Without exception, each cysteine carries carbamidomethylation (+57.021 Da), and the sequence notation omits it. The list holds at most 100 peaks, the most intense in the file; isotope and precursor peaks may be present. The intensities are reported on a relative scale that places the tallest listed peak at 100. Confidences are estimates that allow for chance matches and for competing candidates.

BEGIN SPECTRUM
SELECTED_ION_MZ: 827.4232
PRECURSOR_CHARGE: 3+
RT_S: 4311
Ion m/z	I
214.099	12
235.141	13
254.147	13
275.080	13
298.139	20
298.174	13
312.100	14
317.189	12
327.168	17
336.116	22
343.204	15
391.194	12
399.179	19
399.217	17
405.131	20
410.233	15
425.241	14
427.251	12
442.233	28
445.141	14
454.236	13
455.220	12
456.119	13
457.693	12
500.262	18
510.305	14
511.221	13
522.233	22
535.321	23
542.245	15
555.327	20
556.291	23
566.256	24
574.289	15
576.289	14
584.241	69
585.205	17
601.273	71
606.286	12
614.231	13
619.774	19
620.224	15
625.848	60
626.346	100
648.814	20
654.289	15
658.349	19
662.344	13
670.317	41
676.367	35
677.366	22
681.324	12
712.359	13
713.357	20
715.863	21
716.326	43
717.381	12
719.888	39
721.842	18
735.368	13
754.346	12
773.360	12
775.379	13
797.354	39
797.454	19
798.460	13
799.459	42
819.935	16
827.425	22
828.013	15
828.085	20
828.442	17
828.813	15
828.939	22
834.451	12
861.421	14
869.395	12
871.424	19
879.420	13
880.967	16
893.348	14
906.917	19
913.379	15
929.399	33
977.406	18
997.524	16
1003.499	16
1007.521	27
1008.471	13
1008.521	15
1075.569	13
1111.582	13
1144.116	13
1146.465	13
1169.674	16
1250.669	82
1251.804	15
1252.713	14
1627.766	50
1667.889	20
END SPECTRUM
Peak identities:
* 391.194 = int(QYV)
* 535.321 = y4
* 584.241 = b5-17
* 601.273 = b5
* 625.848 = y10(2+)
* 676.367 = y11(2+)
* 719.888 = y12(2+)
* 797.354 = b7-17
* 797.454 = y6
* 798.460 = y6 isotope
* 929.399 = b8
* 1250.669 = y10
Ranked matches:
  CVNNLNVDISTPDLQYVYKPK [0.90]
PTMs: only the fixed ones; Molecular formula: C110H174N28O35S; Precursor error: +2.4 ppm; Intensity explained: 24%; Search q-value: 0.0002; Measured neutral mass: 2479.248 Da

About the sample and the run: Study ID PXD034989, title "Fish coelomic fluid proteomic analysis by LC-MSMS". The peptides come from proteins digested with trypsin. The mass spectrometer used for acquisition was timsTOF Pro.